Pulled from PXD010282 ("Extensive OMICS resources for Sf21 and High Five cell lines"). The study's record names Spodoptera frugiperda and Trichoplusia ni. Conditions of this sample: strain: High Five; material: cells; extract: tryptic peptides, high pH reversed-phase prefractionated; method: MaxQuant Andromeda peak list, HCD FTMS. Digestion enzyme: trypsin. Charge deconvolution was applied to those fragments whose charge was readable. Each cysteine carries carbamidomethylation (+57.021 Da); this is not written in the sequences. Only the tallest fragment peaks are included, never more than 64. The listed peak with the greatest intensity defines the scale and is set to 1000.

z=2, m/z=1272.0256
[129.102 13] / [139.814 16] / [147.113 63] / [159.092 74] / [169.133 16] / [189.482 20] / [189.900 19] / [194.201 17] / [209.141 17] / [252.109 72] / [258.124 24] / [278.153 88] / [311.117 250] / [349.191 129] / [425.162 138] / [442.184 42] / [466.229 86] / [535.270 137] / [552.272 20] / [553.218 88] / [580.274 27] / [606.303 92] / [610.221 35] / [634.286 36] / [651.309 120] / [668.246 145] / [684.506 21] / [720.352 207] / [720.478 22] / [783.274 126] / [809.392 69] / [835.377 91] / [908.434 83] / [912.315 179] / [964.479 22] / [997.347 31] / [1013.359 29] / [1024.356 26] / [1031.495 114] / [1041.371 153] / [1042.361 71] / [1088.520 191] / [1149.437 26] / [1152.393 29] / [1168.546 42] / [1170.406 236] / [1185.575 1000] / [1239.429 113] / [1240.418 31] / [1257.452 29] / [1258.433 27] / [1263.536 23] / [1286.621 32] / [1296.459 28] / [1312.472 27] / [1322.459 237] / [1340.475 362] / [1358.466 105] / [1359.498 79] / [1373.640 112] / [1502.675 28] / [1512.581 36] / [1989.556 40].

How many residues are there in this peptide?
22 residues.

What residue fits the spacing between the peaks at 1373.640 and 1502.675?
The gap is 129.035, which matches glutamate (E), residue mass 129.043.

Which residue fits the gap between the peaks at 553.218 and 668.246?
Taking the difference yields 115.028, in agreement with aspartate (D), residue mass 115.027.

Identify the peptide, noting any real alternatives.
[Acetyl]-MHNQDDEEESTPGPVDNAWAMK (99%)

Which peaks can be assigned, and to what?
y1 at 147.113; y2 at 278.153; y3 at 349.191; y4 at 535.270; y5 at 606.303; y6 at 720.352; y7 at 835.377; y9 at 1031.495; y10 at 1088.520; y11 at 1185.575; y12 at 1286.621; y13 at 1373.640; y14 at 1502.675; b2 at 311.117; b3 at 425.162; b4 at 553.218; b5 at 668.246; b6 at 783.274; b7 at 912.315; b8 at 1041.371; b9 at 1170.406; b11 at 1358.466; y1-H2O at 129.102; y11-NH3 at 1168.546; b9-H2O at 1152.393; b10-H2O at 1239.429; b10-NH3 at 1240.418; b11-H2O at 1340.475; a8 at 1013.359; internal-HN at 252.109; internal-AW at 258.124; internal-PGPVD at 466.229; internal-PGPVDN at 580.274; imm(W) at 159.092

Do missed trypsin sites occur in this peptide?
Count: 0.

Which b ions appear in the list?
b2, b3, b4, b5, b6, b7, b8, b9 and b11.